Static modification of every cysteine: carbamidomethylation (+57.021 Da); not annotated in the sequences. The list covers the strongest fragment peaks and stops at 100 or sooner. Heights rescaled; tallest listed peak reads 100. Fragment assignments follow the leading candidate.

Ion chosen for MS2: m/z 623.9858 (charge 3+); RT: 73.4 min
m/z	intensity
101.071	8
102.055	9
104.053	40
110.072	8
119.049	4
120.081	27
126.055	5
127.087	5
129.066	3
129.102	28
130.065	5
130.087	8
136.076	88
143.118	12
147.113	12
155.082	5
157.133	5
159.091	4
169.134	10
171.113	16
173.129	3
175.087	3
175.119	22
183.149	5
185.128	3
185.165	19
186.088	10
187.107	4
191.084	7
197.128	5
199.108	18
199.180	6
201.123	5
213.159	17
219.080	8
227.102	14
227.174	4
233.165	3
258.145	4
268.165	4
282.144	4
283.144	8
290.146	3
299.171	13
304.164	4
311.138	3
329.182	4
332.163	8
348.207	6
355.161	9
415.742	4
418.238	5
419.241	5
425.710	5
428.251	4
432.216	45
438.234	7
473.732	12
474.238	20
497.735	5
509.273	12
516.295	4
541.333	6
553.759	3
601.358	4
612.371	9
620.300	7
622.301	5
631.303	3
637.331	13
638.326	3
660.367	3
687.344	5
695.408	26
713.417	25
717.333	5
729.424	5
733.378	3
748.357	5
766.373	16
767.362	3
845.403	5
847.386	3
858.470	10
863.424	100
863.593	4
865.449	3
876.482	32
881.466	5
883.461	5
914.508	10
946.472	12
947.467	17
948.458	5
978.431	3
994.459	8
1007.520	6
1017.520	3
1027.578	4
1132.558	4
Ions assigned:
147.113 y1
438.234 y4
509.273 y5
637.331 y6
766.373 y7
863.424 y8
432.216 y8(2+)
994.459 y9
497.735 y9(2+)
258.145 b2
329.182 b3
428.251 b4
541.333 b5
612.371 b6
713.417 b7
876.482 b8
1007.520 b9
129.102 y1-H2O
130.087 y1-NH3
620.300 y6-NH3
748.357 y7-H2O
695.408 b7-H2O
348.207 b7-H2O(2+)
858.470 b8-H2O
129.066 AG internal
143.118 AV-CO internal
157.133 LA-CO internal
171.113 AV internal
185.128 LA internal
185.165 VL-CO internal
199.108 PE-CO internal
213.159 VL internal
227.102 PE internal
355.161 PEQ internal
101.071 imm Q
102.055 imm E
104.053 imm M
120.081 imm F
136.076 imm Y
Best match: KEAVLATYMPEQAGSFK - 0.99
Mods: none
Elemental formula: C84H132N20O26S
Calculated mass: 1868.9342 Da
Share of listed intensity explained: 66%
Bonds covered: 13 of 16
Precursor neutral mass: 1868.936 Da
Order taken from the database: K1-E2, G14-F16

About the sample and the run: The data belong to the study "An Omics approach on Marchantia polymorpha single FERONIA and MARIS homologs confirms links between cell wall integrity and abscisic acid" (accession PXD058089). organism=Marchantia polymorpha. The sample: run type: fraction series; material: thallus with rhizoids; pooled conditions: Tak-1, Tak-2, Mpfer-1, Mpmri-1; extract: strong cation exchange fractionation; fraction: SCX fraction 8. Proteolytic enzyme: trypsin. Spectra were acquired by HCD fragmentation; the instrument was Q Exactive Plus.